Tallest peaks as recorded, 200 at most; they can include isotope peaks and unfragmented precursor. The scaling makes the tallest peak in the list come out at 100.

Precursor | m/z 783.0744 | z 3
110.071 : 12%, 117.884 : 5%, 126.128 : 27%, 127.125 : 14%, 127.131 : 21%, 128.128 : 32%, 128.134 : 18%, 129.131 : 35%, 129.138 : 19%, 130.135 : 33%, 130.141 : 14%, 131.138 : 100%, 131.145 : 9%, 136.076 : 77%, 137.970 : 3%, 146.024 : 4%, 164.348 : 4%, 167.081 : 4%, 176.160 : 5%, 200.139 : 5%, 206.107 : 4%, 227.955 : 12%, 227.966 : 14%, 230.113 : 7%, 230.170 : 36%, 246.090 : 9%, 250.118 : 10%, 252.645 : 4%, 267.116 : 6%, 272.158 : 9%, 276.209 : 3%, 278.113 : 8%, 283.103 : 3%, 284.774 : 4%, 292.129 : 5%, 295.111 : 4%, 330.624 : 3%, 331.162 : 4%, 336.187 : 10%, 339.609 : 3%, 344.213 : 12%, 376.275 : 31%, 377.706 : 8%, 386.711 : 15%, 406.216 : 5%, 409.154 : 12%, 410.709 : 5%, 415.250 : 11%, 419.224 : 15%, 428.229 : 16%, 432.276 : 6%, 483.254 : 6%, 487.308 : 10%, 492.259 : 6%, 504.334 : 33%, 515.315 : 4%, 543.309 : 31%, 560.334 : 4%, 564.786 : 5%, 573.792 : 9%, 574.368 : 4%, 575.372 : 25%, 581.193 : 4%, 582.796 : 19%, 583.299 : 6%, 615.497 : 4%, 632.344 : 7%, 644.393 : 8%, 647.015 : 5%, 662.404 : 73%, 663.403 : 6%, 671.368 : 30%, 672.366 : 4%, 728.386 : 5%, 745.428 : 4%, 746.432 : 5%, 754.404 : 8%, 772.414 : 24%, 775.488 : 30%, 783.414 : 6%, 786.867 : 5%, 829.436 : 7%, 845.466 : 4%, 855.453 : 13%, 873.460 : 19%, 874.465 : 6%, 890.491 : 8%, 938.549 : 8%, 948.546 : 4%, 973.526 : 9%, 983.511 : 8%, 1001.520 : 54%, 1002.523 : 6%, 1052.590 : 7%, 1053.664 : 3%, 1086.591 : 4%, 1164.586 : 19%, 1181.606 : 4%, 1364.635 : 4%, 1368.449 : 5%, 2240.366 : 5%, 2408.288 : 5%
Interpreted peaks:
376.275: y1
504.334: y2
575.372: y3
662.404: y4
775.488: y5
938.549: y6
1052.590: y7
344.213: b1
415.250: b2
543.309: b3
671.368: b4
772.414: b5
873.460: b6
1001.520: b7
1164.586: b8
487.308: y2-NH3
644.393: y4-H2O
754.404: b5-H2O
855.453: b6-H2O
983.511: b7-H2O
515.315: a3
845.466: a6
973.526: a7
230.113: internal QT
246.090: internal MN
250.118: internal NY-CO
267.116: internal YM-CO
272.158: internal LSA
278.113: internal NY
292.129: internal QY
295.111: internal YM
331.162: internal QTT
409.154: internal YMN
136.076: immonium Y
230.170: whole tag
126.128: tag reporter
127.125: tag reporter
127.131: tag reporter
128.128: tag reporter
128.134: tag reporter
129.131: tag reporter
129.138: tag reporter
130.135: tag reporter
130.141: tag reporter
131.138: tag reporter
131.145: tag reporter
663.403: y4 isotope
672.366: b4 isotope
874.465: b6 isotope
1002.523: b7 isotope
Proposed sequence: [+229.1629]-NAQQTTQYMNYLSAQK[+229.1629] (99%)
PTMs: a TMT 6/10/11-plex tag on the N-terminus and a TMT 6/10/11-plex tag on K16
Explained intensity: 76%
Backbone bonds with an ion: 15 of 15
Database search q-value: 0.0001
Residues whose order the peaks leave open: none

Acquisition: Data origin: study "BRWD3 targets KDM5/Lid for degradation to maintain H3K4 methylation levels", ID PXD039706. Taxonomy: Drosophila melanogaster. Experimental condition: material: embryos; time: 18-24 h after egg laying; extract: anti-HA immunoprecipitation; mixed conditions: BRWD3-HA IP and Oregon-R control IP, 3 replicates each. Proteolytic enzyme: trypsin. Measured on Orbitrap Fusion (HCD).